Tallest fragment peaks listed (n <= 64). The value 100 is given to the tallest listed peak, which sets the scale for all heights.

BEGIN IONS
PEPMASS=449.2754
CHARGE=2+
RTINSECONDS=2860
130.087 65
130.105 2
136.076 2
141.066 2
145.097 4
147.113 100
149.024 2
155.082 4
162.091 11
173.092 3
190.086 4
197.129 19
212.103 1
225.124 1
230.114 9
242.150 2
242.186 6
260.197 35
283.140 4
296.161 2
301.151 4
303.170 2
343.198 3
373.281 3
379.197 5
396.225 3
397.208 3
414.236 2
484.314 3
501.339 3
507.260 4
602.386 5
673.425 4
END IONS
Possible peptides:
- [-17.0265]-QLATQIIK: 99%
Modified residues: cyclisation to pyroglutamate on the N-terminus
Calculated monoisotopic mass: 896.5331 Da
Intensity explained: 91%
Bonds covered: 6 of 7
Order not shown by the fragments: Q1-L2
Identified fragments: {"y1": 147.113, "y1-NH3": 130.087, "y2": 260.197, "a2": 197.129, "int. TQ": 230.114, "y2-H2O": 242.186, "b4-H2O": 379.197, "y5": 602.386, "int. ATQ-H2O": 283.140, "int. AT-CO": 145.097, "int. AT-H2O": 155.082, "b5-H2O": 507.260, "int. ATQ": 301.151, "y6": 673.425, "int. TQI": 343.198, "y4": 501.339, "y3": 373.281, "b4": 397.208, "y4-NH3": 484.314, "int. AT": 173.092, "int. LATQ": 414.236, "int. QI": 242.150, "b3": 296.161, "int. TQ-H2O": 212.103, "b2": 225.124}

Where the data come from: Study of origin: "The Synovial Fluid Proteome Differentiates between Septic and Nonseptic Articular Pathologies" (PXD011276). Species of origin: Equus caballus. Sample conditions: material: synovial fluid; health: osteoarthritis; extract: ProteoMiner low-abundance protein enrichment, on-bead tryptic digest. Enzymatic digestion was performed using trypsin. Data were collected on Q Exactive.